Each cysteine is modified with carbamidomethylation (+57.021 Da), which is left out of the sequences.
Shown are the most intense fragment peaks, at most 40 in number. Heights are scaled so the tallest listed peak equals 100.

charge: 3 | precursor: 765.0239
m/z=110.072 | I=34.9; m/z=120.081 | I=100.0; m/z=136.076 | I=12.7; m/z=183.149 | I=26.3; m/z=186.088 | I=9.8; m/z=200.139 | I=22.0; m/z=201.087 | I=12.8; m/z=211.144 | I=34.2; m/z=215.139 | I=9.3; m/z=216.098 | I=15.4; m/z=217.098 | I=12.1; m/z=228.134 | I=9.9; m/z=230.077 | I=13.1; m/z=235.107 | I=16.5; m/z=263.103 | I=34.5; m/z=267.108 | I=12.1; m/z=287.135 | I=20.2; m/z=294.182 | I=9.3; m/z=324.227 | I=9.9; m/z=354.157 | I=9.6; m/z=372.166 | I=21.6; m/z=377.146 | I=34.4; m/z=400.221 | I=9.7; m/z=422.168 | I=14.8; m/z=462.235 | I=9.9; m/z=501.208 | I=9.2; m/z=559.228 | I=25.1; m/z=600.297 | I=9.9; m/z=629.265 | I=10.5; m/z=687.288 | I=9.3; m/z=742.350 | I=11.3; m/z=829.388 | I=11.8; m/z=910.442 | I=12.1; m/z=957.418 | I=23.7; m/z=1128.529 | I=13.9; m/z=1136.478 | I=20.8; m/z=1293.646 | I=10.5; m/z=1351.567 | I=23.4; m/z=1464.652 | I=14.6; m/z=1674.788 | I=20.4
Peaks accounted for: none
Best match: no peptide assigned
Observed mass: 2292.050 Da

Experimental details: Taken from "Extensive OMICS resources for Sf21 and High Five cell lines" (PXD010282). Species in the dataset: Spodoptera frugiperda and Trichoplusia ni. The sample: strain: Sf21; material: cells; extract: tryptic peptides, high pH reversed-phase prefractionated; method: MaxQuant Andromeda peak list, HCD FTMS. Enzymatic digestion was performed using trypsin. Fragment peaks have been charge-reduced to 1+ wherever their charge could be determined.